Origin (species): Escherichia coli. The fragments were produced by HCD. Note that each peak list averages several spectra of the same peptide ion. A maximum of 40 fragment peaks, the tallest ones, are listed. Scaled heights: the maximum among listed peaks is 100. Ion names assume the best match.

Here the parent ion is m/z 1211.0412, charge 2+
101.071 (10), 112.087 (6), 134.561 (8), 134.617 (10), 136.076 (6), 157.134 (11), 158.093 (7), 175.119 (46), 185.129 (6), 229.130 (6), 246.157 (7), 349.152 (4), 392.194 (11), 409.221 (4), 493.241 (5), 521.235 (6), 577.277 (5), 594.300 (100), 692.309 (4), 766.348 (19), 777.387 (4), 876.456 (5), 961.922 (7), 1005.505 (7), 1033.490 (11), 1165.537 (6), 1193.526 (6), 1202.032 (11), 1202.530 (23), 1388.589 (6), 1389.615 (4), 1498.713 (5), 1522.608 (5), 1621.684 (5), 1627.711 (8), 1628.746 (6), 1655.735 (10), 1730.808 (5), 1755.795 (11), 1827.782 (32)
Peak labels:
175.119 y1
246.157 y2
409.221 y3
594.300 y5
766.348 y7
1388.589 y12
961.922 y17++
185.129 b2
1033.490 b10
1193.526 b11
1655.735 b15
1827.782 b17
158.093 y1-NH3
229.130 y2-NH3
392.194 y3-NH3
577.277 y5-NH3
157.134 a2
1005.505 a10
1165.537 a11
1202.032 precursor-H2O++
1202.530 precursor-NH3++
349.152 internal-GQY
101.071 immonium Q
112.087 immonium R-NH3
136.076 immonium Y
1389.615 y12 13C
Candidates:
* ALQGEQGVVEC[Carbamidomethyl]AYVEGDGQYAR with a sodium ion in place of a proton (+21.982 Da); the site is not settled	very likely
From protein: Malate dehydrogenase (mdh, P61889); Location: 241-262